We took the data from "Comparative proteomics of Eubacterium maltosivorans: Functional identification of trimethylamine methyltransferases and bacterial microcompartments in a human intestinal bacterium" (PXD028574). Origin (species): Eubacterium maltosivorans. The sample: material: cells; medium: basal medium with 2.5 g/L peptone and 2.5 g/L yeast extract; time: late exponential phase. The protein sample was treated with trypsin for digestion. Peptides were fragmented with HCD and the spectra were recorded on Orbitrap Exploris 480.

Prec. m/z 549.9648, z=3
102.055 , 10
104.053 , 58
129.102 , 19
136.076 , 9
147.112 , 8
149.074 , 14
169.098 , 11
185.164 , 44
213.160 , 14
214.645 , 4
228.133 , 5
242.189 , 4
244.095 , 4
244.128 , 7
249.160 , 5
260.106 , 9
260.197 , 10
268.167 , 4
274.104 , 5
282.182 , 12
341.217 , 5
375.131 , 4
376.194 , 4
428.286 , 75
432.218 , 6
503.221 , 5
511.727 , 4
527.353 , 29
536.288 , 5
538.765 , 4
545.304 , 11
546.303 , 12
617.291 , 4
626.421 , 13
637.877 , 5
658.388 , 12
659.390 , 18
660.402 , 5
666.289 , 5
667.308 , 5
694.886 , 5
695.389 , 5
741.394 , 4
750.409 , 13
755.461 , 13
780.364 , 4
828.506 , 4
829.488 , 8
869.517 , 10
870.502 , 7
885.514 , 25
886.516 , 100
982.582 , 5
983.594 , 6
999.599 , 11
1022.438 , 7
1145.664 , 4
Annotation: 102.055 is immonium E, 104.053 is immonium M, 129.102 is y1-H2O, 136.076 is immonium Y, 147.112 is y1, 214.645 is y4++, 260.106 is b2, 260.197 is y2, 268.167 is int(VPA), 282.182 is int(PAL), 375.131 is b3, 428.286 is y4, 503.221 is b4, 511.727 is b8++, 527.353 is y5, 626.421 is y6, 666.289 is b5, 694.886 is y12++, 695.389 is y12++ iso1, 750.409 is y13-NH3++, 755.461 is y7, 869.517 is y8, 982.582 is y9, 983.594 is y9 iso1, 1145.664 is y10
Top hit: MQDKYLNEVVPALK [firm, 99%]
Chemical formula: C74H122N18O22S | Precursor mass error: +1.4 ppm | Species: Eubacterium maltosivorans | Precursor neutral mass: 1646.873 Da | Order not shown by the fragments: M1-Q2, P11-A12
Likely co-fragmented peptide: VLGGLLIQER, charge 2, m/z 549.34; its peaks: 213.160 is b2, 432.218 is y3, 545.304 is y4, 658.388 is y5, 885.514 is y8